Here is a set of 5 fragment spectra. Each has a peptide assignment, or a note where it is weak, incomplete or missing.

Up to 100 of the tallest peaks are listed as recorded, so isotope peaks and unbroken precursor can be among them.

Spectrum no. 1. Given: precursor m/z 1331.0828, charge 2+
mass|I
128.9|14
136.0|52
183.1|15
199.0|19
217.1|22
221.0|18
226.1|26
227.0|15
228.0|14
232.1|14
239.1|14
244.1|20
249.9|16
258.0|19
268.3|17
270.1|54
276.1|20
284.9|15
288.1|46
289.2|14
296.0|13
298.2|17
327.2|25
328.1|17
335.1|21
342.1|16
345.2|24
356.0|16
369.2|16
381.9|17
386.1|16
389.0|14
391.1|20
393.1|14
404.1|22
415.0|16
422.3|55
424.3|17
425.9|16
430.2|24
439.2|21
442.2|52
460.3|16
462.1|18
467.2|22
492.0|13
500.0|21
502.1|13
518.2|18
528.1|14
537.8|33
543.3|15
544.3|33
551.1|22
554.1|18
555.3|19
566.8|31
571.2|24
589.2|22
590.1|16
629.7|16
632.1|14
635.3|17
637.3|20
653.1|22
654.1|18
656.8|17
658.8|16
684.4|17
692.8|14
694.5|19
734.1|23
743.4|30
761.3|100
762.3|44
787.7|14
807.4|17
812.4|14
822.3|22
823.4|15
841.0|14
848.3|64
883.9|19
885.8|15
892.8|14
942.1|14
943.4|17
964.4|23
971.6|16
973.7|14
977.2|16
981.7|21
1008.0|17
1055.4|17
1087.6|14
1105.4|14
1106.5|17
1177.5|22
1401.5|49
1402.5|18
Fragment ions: [(335.1, "y3 +TSK"), (422.3, "y4 +S"), (551.1, "y5 +E"), (761.3, "y7 +PL"), (848.3, "y8 +S"), (1105.4, "y10 +EQ"), (1401.5, "y13 +PQA"), (217.1, "b2 +DT"), (288.1, "b3 +A"), (460.3, "b5 +AT"), (822.3, "b8 +FQS"), (743.4, "y7-H2O"), (199.0, "b2-H2O"), (270.1, "b3-H2O"), (442.2, "b5-H2O"), (589.2, "b6-H2O"), (762.3, "y7+i"), (823.4, "b8+i"), (1402.5, "y13+i")]
Peptide: DTAATFQSVDGS(ph)PQAEQSPLESTSK
Confidence in the match: favoured
Also possible: DTAATFQSVDGSPQAEQS(ph)PLESTSK [outside chance]; DTAATFQS(ph)VDGSPQAEQSPLESTSK [outside chance]

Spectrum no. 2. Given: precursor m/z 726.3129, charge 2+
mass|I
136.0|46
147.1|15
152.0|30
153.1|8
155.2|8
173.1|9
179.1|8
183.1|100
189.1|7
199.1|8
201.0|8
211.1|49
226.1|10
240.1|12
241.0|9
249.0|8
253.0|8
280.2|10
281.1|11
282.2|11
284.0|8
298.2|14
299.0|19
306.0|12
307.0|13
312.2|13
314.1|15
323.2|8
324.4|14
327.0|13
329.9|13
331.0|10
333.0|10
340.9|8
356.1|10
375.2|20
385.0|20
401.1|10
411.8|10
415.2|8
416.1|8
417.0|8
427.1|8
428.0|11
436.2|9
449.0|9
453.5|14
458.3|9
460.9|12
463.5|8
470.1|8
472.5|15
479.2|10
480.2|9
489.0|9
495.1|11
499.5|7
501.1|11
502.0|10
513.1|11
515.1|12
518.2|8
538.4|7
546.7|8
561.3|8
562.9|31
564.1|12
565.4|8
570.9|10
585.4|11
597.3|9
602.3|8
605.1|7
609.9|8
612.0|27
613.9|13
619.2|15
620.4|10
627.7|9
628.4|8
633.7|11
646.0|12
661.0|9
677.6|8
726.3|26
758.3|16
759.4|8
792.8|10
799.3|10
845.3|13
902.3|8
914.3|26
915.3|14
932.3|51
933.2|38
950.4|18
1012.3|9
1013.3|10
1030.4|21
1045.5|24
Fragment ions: [(375.2, "y3 +SRI"), (211.1, "b2 +LP"), (324.4, "b3 +I"), (799.3, "y7-H3PO4"), (1030.4, "y10-H3PO4"), (538.4, "b6-NH3"), (183.1, "a2")]
Peptide: LPISSGS(ph)TSS(ph)SRI
Confidence in the match: outside chance
Also possible: LPISSGSTS(ph)S(ph)SRI [outside chance]; LPISSGS(ph)TS(ph)SSRI [outside chance]; LPISSGST(ph)SS(ph)SRI [outside chance]

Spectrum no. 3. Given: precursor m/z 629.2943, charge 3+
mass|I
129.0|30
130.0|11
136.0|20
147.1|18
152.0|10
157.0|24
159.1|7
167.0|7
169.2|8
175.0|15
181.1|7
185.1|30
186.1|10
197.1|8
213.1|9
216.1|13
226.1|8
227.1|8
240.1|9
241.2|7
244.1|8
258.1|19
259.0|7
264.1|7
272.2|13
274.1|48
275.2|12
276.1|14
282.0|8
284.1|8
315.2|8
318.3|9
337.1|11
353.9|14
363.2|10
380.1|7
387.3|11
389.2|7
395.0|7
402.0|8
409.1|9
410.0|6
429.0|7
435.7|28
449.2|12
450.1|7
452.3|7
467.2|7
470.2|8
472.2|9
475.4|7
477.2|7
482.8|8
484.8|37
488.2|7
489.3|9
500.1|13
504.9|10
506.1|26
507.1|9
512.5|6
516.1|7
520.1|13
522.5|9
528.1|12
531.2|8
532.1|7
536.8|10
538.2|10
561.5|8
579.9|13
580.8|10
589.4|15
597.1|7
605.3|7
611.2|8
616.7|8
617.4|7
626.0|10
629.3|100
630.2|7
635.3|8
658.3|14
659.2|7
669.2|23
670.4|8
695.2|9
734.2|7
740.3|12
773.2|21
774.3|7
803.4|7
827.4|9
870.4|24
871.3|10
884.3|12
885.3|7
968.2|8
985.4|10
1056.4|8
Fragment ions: [(147.1, "y1 +K"), (449.2, "y4 +SSQ"), (506.1, "y5 +G"), (669.2, "y6 +Y"), (740.3, "y7 +A"), (827.4, "y8 +S"), (884.3, "y9 +G"), (985.4, "y10 +T"), (1056.4, "y11 +A"), (626.0, "y13²⁺ +PP"), (773.2, "y15²⁺ +KS(ph)"), (185.1, "b2 +SP"), (284.1, "b3 +V"), (870.4, "b18²⁺"), (129.0, "y1-H2O"), (167.0, "b2-H2O"), (538.2, "b6-H3PO4"), (635.3, "b7-H3PO4"), (157.0, "a2"), (136.0, "Y immonium"), (507.1, "y5+i"), (885.3, "y9+i")]
Peptide: SPVGKS(ph)PPATGSAYGSSQK
Confidence in the match: probable
Also possible: none found

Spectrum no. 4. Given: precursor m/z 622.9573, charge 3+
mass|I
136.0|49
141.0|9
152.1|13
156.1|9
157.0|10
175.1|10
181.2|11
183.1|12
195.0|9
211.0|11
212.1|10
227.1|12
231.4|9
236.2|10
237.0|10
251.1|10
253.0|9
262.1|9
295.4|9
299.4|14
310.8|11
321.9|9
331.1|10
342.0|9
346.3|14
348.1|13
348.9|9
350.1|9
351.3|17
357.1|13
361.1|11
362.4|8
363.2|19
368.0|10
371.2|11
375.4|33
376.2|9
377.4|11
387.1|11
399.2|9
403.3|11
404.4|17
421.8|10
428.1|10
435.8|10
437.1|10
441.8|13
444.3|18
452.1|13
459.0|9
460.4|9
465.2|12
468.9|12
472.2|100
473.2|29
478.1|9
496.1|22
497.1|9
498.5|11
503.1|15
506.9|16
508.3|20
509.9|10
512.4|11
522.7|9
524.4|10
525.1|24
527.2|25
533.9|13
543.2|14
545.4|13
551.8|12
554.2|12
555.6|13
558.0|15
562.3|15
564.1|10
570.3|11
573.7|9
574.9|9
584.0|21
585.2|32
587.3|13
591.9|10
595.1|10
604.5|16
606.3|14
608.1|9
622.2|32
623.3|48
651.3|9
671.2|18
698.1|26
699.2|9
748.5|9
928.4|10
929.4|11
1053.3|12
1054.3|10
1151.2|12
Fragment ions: none made
Peptide: unassigned

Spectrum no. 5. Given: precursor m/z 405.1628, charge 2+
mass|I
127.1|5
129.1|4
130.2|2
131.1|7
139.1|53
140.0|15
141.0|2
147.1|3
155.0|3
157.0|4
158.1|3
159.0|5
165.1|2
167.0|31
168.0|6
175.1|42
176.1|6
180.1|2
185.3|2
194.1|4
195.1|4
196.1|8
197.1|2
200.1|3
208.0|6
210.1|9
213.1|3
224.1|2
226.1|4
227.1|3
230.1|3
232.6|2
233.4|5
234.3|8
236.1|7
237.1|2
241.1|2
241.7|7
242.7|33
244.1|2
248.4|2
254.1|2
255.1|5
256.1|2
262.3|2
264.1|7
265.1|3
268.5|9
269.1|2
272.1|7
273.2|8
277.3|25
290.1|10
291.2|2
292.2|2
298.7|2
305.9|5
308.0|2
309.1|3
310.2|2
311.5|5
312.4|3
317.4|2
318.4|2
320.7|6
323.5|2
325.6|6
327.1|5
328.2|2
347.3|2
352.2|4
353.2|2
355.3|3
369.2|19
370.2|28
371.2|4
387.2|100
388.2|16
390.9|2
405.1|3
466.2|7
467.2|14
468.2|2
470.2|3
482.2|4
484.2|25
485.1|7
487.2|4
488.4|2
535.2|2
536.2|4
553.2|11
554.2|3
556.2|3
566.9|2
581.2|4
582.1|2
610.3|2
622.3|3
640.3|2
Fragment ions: [(175.1, "y1 +R"), (290.1, "y2 +D"), (387.2, "y3 +P"), (484.2, "y4 +P"), (242.7, "y4²⁺"), (159.0, "b2 +AS"), (369.2, "y3-H2O"), (467.2, "y4-NH3"), (553.2, "y5-H3PO4"), (277.3, "y5-H3PO4²⁺"), (640.3, "y6-H3PO4"), (131.1, "a2"), (388.2, "y3+i"), (468.2, "y4-NH3+i"), (485.1, "y4+i"), (554.2, "y5-H3PO4+i")]
Peptide: ASS(ph)PPDR
Confidence in the match: secure
Also possible: none found

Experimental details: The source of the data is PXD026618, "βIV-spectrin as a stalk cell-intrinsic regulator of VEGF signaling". Biological source: Mus musculus. Analysis was carried out on Orbitrap Fusion Lumos. Expect fragment mass errors of up to 0.5 m/z.